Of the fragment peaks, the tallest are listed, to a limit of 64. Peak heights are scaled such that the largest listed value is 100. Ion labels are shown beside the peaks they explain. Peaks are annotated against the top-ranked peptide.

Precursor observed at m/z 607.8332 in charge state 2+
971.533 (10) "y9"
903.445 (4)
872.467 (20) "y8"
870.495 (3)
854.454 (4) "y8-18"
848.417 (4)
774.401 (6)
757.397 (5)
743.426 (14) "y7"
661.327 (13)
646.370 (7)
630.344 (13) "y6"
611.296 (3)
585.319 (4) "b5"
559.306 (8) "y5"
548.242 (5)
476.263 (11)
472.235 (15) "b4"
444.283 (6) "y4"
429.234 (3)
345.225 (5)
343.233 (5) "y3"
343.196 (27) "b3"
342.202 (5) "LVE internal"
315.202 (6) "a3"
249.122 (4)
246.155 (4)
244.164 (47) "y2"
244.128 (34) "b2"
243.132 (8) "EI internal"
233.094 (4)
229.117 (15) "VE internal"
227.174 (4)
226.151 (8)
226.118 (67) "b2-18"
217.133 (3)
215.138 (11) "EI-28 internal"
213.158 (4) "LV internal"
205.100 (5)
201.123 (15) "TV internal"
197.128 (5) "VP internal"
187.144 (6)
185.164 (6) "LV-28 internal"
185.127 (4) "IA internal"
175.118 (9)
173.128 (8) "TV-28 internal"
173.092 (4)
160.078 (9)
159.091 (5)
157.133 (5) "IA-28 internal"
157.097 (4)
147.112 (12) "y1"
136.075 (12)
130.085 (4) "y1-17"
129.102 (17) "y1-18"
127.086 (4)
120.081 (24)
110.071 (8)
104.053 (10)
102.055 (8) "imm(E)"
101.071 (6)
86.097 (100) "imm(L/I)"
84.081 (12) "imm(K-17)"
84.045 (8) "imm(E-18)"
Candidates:
1. (+43.01)-SLVEIADTVPK (prob. 0.99)
PTMs: carbamylation on the N-terminus
Elemental formula: C53H91N13O19
Monoisotopic mass: 1213.6554 Da

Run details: Sample species: Homo sapiens. Recorded for this sample: material: glioblastoma cell line cells. Fragmentation = HCD.